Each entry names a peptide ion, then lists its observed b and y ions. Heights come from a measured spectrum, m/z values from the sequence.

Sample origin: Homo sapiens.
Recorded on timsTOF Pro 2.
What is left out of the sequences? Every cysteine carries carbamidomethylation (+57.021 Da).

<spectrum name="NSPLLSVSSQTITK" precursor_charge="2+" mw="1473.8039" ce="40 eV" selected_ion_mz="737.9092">
<msms>
<pt mz="462.292" intensity="80" ann="y4"/>
<pt mz="525.303" intensity="100" ann="b5"/>
<pt mz="677.383" intensity="92" ann="y6"/>
<pt mz="764.415" intensity="68" ann="y7"/>
<pt mz="863.483" intensity="19" ann="y8"/>
<pt mz="950.515" intensity="55" ann="y9"/>
<pt mz="1063.599" intensity="66" ann="y10"/>
<pt mz="1273.736" intensity="75" ann="y12"/>
</msms>
</spectrum>

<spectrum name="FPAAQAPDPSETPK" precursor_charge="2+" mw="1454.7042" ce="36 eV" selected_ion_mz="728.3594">
<msms>
<pt mz="316.166" intensity="89" ann="b3"/>
<pt mz="345.213" intensity="100" ann="y3"/>
<pt mz="387.203" intensity="52" ann="b4"/>
<pt mz="515.261" intensity="65" ann="b5"/>
<pt mz="586.298" intensity="77" ann="b6"/>
<pt mz="658.341" intensity="79" ann="y6"/>
<pt mz="798.378" intensity="35" ann="b8"/>
<pt mz="870.420" intensity="68" ann="y8"/>
<pt mz="941.457" intensity="42" ann="y9"/>
<pt mz="1069.516" intensity="67" ann="y10"/>
<pt mz="1140.553" intensity="66" ann="y11"/>
<pt mz="1211.590" intensity="29" ann="y12"/>
</msms>
</spectrum>

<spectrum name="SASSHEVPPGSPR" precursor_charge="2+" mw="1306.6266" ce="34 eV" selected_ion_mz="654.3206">
<msms>
<pt mz="599.242" intensity="100" ann="b6"/>
<pt mz="610.331" intensity="60" ann="y6"/>
<pt mz="698.310" intensity="32" ann="b7"/>
<pt mz="709.399" intensity="69" ann="y7"/>
<pt mz="838.442" intensity="55" ann="y8"/>
<pt mz="975.501" intensity="37" ann="y9"/>
<pt mz="1062.533" intensity="36" ann="y10"/>
</msms>
</spectrum>

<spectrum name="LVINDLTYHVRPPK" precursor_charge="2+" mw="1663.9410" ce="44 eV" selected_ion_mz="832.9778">
<msms>
<pt mz="341.218" intensity="84" ann="y3"/>
<pt mz="440.287" intensity="52" ann="b4"/>
<pt mz="497.319" intensity="26" ann="y4"/>
<pt mz="596.388" intensity="98" ann="y5"/>
<pt mz="733.447" intensity="72" ann="y6"/>
<pt mz="896.510" intensity="100" ann="y7"/>
<pt mz="997.558" intensity="26" ann="y8"/>
<pt mz="1110.642" intensity="62" ann="y9"/>
<pt mz="1225.669" intensity="32" ann="y10"/>
<pt mz="1339.712" intensity="28" ann="y11"/>
<pt mz="1452.796" intensity="33" ann="y12"/>
</msms>
</spectrum>

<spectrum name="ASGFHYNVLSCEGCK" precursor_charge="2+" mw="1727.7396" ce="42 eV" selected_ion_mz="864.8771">
<msms>
<pt mz="364.165" intensity="94" ann="y3"/>
<pt mz="493.208" intensity="87" ann="y4"/>
<pt mz="500.225" intensity="28" ann="b5"/>
<pt mz="653.238" intensity="100" ann="y5"/>
<pt mz="663.289" intensity="66" ann="b6"/>
<pt mz="740.270" intensity="72" ann="y6"/>
<pt mz="777.331" intensity="62" ann="b7"/>
<pt mz="853.354" intensity="54" ann="y7"/>
<pt mz="876.400" intensity="48" ann="b8"/>
<pt mz="952.423" intensity="45" ann="y8"/>
<pt mz="989.484" intensity="71" ann="b9"/>
<pt mz="1066.466" intensity="61" ann="y9"/>
<pt mz="1365.589" intensity="74" ann="b12"/>
<pt mz="1366.588" intensity="65" ann="y11"/>
</msms>
</spectrum>

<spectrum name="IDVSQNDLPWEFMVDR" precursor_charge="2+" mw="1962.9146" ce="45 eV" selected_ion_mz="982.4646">
<msms>
<pt mz="328.187" intensity="92" ann="b3"/>
<pt mz="415.219" intensity="58" ann="b4"/>
<pt mz="520.255" intensity="41" ann="y4"/>
<pt mz="543.277" intensity="78" ann="b5"/>
<pt mz="657.320" intensity="61" ann="b6"/>
<pt mz="667.323" intensity="37" ann="y5"/>
<pt mz="772.347" intensity="58" ann="b7"/>
<pt mz="796.366" intensity="100" ann="y6"/>
<pt mz="885.431" intensity="36" ann="b8"/>
<pt mz="982.445" intensity="30" ann="y7"/>
<pt mz="982.484" intensity="77" ann="b9"/>
<pt mz="1079.498" intensity="66" ann="y8"/>
<pt mz="1192.582" intensity="32" ann="y9"/>
<pt mz="1307.609" intensity="59" ann="y10"/>
<pt mz="1444.674" intensity="63" ann="b12"/>
<pt mz="1636.742" intensity="7" ann="y13"/>
</msms>
</spectrum>

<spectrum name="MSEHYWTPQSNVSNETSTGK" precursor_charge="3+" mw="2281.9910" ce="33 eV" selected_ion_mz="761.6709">
<msms>
<pt mz="485.181" intensity="40" ann="b4"/>
<pt mz="562.265" intensity="58" ann="y11²⁺"/>
<pt mz="580.745" intensity="43" ann="b9²⁺"/>
<pt mz="624.261" intensity="38" ann="b10²⁺"/>
<pt mz="648.245" intensity="23" ann="b5"/>
<pt mz="674.821" intensity="100" ann="y13²⁺"/>
<pt mz="681.283" intensity="46" ann="b11²⁺"/>
<pt mz="725.344" intensity="40" ann="y14²⁺"/>
<pt mz="730.817" intensity="76" ann="b12²⁺"/>
<pt mz="736.347" intensity="41" ann="y7"/>
<pt mz="823.379" intensity="41" ann="y8"/>
<pt mz="834.324" intensity="27" ann="b6"/>
<pt mz="922.448" intensity="24" ann="y9"/>
<pt mz="935.372" intensity="58" ann="b7"/>
<pt mz="1032.424" intensity="17" ann="b8"/>
<pt mz="1036.491" intensity="35" ann="y10"/>
<pt mz="1076.483" intensity="38" ann="y19²⁺"/>
<pt mz="1123.523" intensity="33" ann="y11"/>
<pt mz="1247.515" intensity="7" ann="b10"/>
<pt mz="1348.634" intensity="10" ann="y13"/>
</msms>
</spectrum>

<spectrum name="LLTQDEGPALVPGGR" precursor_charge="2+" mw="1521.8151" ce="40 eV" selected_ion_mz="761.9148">
<msms>
<pt mz="289.162" intensity="29" ann="y3"/>
<pt mz="328.223" intensity="25" ann="b3"/>
<pt mz="386.215" intensity="100" ann="y4"/>
<pt mz="485.283" intensity="29" ann="y5"/>
<pt mz="598.367" intensity="28" ann="y6"/>
<pt mz="669.404" intensity="10" ann="y7"/>
<pt mz="757.373" intensity="13" ann="b7"/>
<pt mz="766.457" intensity="57" ann="y8"/>
<pt mz="823.478" intensity="38" ann="y9"/>
<pt mz="925.463" intensity="11" ann="b9"/>
<pt mz="952.521" intensity="37" ann="y10"/>
<pt mz="1038.547" intensity="23" ann="b10"/>
<pt mz="1067.548" intensity="21" ann="y11"/>
<pt mz="1137.615" intensity="49" ann="b11"/>
<pt mz="1195.607" intensity="26" ann="y12"/>
</msms>
</spectrum>

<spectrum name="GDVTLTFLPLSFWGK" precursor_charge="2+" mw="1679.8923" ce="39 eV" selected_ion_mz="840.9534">
<msms>
<pt mz="272.124" intensity="44" ann="b3"/>
<pt mz="373.172" intensity="95" ann="b4"/>
<pt mz="390.214" intensity="44" ann="y3"/>
<pt mz="486.256" intensity="37" ann="b5"/>
<pt mz="587.304" intensity="100" ann="b6"/>
<pt mz="624.314" intensity="54" ann="y5"/>
<pt mz="734.372" intensity="31" ann="b7"/>
<pt mz="834.451" intensity="44" ann="y7"/>
<pt mz="847.456" intensity="33" ann="b8"/>
<pt mz="947.535" intensity="50" ann="y8"/>
<pt mz="1094.603" intensity="65" ann="y9"/>
<pt mz="1195.651" intensity="30" ann="y10"/>
<pt mz="1308.735" intensity="41" ann="y11"/>
</msms>
</spectrum>

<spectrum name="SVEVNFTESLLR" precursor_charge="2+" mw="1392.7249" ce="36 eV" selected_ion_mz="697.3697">
<msms>
<pt mz="288.203" intensity="56" ann="y2"/>
<pt mz="316.150" intensity="99" ann="b3"/>
<pt mz="415.219" intensity="61" ann="b4"/>
<pt mz="488.319" intensity="56" ann="y4"/>
<pt mz="529.262" intensity="44" ann="b5"/>
<pt mz="617.362" intensity="59" ann="y5"/>
<pt mz="676.330" intensity="52" ann="b6"/>
<pt mz="718.409" intensity="79" ann="y6"/>
<pt mz="777.378" intensity="43" ann="b7"/>
<pt mz="865.478" intensity="68" ann="y7"/>
<pt mz="979.521" intensity="100" ann="y8"/>
<pt mz="1078.589" intensity="34" ann="y9"/>
<pt mz="1207.632" intensity="68" ann="y10"/>
</msms>
</spectrum>

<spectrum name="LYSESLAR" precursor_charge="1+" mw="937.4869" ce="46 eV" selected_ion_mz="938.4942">
<msms>
<pt mz="364.187" intensity="100" ann="b3"/>
<pt mz="446.272" intensity="66" ann="y4"/>
<pt mz="575.315" intensity="77" ann="y5"/>
<pt mz="580.261" intensity="47" ann="b5"/>
<pt mz="693.345" intensity="45" ann="b6"/>
<pt mz="825.410" intensity="69" ann="y7"/>
</msms>
</spectrum>

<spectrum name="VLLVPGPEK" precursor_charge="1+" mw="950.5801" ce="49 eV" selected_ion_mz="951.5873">
<msms>
<pt mz="326.244" intensity="42" ann="b3"/>
<pt mz="373.208" intensity="41" ann="y3"/>
<pt mz="430.230" intensity="44" ann="y4"/>
<pt mz="522.365" intensity="28" ann="b5"/>
<pt mz="527.282" intensity="100" ann="y5"/>
<pt mz="626.351" intensity="13" ann="y6"/>
<pt mz="739.435" intensity="35" ann="y7"/>
</msms>
</spectrum>

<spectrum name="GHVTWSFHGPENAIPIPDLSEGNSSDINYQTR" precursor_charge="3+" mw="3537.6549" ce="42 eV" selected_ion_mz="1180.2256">
<msms>
<pt mz="294.156" intensity="62" ann="b3"/>
<pt mz="581.283" intensity="67" ann="b5"/>
<pt mz="681.331" intensity="63" ann="y5"/>
<pt mz="710.823" intensity="63" ann="b13²⁺"/>
<pt mz="767.365" intensity="65" ann="b14²⁺"/>
<pt mz="872.434" intensity="50" ann="b16²⁺"/>
<pt mz="952.442" intensity="48" ann="b8"/>
<pt mz="978.474" intensity="100" ann="b18²⁺"/>
<pt mz="1152.559" intensity="60" ann="y21²⁺"/>
<pt mz="1197.549" intensity="52" ann="y10"/>
</msms>
</spectrum>

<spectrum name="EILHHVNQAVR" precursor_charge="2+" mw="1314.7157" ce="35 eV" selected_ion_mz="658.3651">
<msms>
<pt mz="356.218" intensity="24" ann="b3"/>
<pt mz="493.277" intensity="34" ann="b4"/>
<pt mz="587.326" intensity="52" ann="y5"/>
<pt mz="630.336" intensity="28" ann="b5"/>
<pt mz="686.394" intensity="68" ann="y6"/>
<pt mz="729.404" intensity="39" ann="b6"/>
<pt mz="823.453" intensity="100" ann="y7"/>
<pt mz="843.447" intensity="19" ann="b7"/>
<pt mz="960.512" intensity="29" ann="y8"/>
<pt mz="1073.596" intensity="19" ann="y9"/>
</msms>
</spectrum>